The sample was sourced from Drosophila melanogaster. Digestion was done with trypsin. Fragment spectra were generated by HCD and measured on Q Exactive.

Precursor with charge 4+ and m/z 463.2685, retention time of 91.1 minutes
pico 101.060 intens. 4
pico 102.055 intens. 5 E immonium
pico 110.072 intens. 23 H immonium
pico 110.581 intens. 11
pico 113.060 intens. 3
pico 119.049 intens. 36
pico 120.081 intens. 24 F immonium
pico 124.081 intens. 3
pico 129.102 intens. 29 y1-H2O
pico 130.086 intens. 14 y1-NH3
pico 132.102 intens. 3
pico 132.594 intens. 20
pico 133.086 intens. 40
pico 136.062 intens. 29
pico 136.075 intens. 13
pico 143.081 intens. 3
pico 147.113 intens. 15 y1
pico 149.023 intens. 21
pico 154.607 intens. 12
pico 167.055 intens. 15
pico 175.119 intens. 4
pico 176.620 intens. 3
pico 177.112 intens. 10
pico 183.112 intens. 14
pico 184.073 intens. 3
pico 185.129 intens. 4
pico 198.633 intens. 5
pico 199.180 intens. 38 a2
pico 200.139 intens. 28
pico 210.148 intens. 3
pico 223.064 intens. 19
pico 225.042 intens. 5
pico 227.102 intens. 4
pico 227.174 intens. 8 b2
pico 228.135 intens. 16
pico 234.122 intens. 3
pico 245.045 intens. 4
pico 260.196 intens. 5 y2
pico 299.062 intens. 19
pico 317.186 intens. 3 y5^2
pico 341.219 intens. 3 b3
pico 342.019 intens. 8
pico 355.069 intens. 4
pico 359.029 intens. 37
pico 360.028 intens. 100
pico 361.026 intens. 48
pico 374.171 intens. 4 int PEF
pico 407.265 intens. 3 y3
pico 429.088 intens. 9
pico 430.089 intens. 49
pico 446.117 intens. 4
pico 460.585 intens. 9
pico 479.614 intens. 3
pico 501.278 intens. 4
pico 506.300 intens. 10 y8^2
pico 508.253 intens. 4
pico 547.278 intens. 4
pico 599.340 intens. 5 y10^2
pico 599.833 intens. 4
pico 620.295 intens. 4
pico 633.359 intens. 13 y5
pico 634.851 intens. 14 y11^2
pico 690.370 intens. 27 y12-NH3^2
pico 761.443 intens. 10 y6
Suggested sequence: LLNLQAGEHLKPEFLK
Chance of being right: 0.99
Mods: none
Monoisotopic mass: 1849.0462 Da
Cleavages seen: 10 of 15
Taxon: Drosophila melanogaster
Observed mass: 1849.045 Da
Order not fixed by the main ion series: L4-Q5, G7-E8, H9-L10, P12-E13